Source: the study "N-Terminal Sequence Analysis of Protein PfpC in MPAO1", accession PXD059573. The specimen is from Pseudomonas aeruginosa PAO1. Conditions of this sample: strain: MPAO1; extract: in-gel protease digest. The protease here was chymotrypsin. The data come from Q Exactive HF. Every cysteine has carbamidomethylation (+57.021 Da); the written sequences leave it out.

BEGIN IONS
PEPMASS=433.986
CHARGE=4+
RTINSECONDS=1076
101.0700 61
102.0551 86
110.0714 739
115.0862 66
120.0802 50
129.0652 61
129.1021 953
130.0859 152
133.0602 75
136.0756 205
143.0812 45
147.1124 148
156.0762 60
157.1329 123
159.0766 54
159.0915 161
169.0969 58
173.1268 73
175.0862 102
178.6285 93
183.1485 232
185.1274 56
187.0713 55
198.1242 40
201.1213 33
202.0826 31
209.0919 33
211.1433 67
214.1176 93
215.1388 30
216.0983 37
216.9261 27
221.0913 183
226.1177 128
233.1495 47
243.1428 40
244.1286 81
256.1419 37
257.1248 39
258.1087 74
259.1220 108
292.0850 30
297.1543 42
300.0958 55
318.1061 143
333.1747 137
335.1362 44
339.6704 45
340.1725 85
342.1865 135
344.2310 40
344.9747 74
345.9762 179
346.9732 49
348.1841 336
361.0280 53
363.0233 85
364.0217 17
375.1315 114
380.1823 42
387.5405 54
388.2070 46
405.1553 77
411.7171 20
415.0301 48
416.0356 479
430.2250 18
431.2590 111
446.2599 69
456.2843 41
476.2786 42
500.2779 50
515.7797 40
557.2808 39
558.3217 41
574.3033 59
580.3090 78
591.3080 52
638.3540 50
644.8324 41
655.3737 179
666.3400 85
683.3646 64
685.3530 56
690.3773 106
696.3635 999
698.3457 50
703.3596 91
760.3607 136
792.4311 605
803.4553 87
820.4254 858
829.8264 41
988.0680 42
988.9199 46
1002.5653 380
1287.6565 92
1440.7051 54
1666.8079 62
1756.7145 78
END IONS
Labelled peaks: {"y1 +K": 147.11, "y3 +GE": 333.17, "y4 +I": 446.26, "y6 +EQ": 703.36, "b6": 683.36, "b6^2": 342.19, "b7 +H": 820.43, "b9^2 +PI": 515.78, "b10^2 +E": 580.31, "b11 +Q": 1287.66, "y1-18": 129.10, "y1-17": 130.09, "y6-18": 685.35, "y12-18^2": 644.83, "b6-17": 666.34, "a6": 655.37, "a7": 792.43, "int. NAA": 257.12, "Q immonium": 101.07, "E immonium": 102.06, "H immonium": 110.07}
Proposed peptide: RRNNAAHPIEQIGEK
Confidence: confident, 99%
Mods: none
Formula: C72H121N27O23
Matched intensity: 39%
Measured neutral mass: 1731.915 Da
Specificity: one end was not made by the enzyme